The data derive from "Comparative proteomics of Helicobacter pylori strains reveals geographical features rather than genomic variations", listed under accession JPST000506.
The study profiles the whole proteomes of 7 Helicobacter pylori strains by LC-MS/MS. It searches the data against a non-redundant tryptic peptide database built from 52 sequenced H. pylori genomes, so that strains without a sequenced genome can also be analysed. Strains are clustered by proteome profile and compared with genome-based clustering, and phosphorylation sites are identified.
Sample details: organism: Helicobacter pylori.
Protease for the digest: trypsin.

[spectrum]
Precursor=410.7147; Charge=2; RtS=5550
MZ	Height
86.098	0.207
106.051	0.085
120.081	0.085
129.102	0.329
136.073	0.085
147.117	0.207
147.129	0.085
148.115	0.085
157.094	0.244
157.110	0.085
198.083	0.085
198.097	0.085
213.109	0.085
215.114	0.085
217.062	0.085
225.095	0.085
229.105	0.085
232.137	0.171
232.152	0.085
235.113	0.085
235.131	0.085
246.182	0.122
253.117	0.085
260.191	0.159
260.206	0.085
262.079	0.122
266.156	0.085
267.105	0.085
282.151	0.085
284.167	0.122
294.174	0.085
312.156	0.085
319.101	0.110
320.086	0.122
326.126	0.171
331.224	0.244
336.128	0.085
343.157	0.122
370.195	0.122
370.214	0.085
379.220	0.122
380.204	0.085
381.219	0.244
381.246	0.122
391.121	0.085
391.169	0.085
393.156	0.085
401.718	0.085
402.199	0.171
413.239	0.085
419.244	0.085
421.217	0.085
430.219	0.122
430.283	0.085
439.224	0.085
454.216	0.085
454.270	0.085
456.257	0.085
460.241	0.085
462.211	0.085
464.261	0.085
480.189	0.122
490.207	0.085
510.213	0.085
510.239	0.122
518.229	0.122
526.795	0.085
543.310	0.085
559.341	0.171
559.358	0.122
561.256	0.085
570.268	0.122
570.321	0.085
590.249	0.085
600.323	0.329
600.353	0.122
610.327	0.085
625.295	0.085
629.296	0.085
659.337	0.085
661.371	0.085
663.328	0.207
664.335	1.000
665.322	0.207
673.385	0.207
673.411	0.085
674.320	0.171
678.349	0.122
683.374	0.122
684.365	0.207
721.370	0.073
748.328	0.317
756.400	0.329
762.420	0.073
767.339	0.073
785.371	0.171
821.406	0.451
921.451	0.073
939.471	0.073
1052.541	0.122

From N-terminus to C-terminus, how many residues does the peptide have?
7 residues.

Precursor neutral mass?
819.415 Da, found by subtracting 1.00728 from the m/z and multiplying the difference by 2.

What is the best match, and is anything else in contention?
M(ox)NEVALK, probability 99%

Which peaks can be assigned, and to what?
147.117 (y1), 260.191 (y2), 331.224 (y3), 430.283 (y4), 559.341 (y5), 673.385 (y6), 262.079 (b2), 391.121 (b3), 490.207 (b4), 561.256 (b5), 674.320 (b6), 129.102 (y1-18), 198.083 (b2-64), 401.718 (precursor-18^2), 402.199 (precursor-17^2), 86.098 (imm. L/I)